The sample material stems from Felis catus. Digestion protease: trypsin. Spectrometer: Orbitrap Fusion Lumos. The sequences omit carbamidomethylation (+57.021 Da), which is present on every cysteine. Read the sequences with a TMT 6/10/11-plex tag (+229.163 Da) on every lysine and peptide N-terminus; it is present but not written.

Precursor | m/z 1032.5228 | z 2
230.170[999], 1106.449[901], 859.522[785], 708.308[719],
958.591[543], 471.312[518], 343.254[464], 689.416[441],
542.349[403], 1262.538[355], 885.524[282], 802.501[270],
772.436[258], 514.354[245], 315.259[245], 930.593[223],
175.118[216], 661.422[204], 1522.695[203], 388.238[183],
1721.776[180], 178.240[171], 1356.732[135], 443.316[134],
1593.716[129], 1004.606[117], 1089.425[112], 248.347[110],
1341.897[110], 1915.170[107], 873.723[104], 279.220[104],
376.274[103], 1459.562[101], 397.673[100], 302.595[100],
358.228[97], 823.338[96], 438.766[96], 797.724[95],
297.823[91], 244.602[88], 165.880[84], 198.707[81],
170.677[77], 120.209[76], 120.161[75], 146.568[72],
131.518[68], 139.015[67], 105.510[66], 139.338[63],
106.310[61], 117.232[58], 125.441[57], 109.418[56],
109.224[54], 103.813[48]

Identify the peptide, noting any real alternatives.
LQAFLGVPGEDQGCTSR
How sure: 0.99

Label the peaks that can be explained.
y1: 175.118
y6: 708.308
y7: 823.338
y10: 1106.449
y12: 1262.538
y14: 1522.695
y15: 1593.716
y16: 1721.776
b1: 343.254
b2: 471.312
b3: 542.349
b4: 689.416
b5: 802.501
b6: 859.522
b7: 958.591
b11: 1356.732
y10-17: 1089.425
a1: 315.259
a2: 443.316
a3: 514.354
a4: 661.422
a7: 930.593
intact tag: 230.170

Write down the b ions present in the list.
b1, b2, b3, b4, b5, b6, b7 and b11.